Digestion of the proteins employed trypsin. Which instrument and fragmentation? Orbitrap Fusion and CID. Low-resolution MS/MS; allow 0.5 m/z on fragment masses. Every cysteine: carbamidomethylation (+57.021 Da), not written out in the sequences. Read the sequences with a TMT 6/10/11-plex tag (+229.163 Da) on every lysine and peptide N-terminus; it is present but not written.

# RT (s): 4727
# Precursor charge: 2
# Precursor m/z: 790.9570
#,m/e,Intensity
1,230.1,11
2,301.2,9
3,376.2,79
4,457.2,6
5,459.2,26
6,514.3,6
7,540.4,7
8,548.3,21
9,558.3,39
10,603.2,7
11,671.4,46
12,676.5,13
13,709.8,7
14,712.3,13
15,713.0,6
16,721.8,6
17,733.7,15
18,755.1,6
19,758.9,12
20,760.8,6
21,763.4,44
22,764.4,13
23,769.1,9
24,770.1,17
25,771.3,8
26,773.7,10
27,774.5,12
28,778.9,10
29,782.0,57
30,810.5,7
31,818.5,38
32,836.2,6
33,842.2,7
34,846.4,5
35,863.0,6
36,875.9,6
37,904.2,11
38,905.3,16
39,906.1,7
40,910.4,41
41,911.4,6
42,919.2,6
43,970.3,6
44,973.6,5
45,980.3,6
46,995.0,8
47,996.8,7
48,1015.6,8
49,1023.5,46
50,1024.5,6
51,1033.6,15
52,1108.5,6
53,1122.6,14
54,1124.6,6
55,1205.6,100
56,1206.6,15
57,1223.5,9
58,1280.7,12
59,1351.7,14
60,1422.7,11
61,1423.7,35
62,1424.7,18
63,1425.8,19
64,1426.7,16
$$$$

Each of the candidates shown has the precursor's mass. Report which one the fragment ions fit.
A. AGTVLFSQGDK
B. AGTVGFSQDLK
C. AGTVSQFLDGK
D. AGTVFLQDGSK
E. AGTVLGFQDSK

AGTVLFSQGDK, candidate A.

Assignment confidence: near certain
Annotated peaks:
b1: 301.2
y1: 376.2
b3: 459.2
b4-H2O: 540.4
y3: 548.3
b4: 558.3
b5: 671.4
y4: 676.5
y5: 763.4
y5 isotope: 764.4
parent-H2O(2+): 782.0
b6: 818.5
b7: 905.3
b7 isotope: 906.1
y6: 910.4
y6 isotope: 911.4
b8-H2O: 1015.6
y7: 1023.5
y7 isotope: 1024.5
b8: 1033.6
y8: 1122.6
b10: 1205.6
y9: 1223.5
y10: 1280.7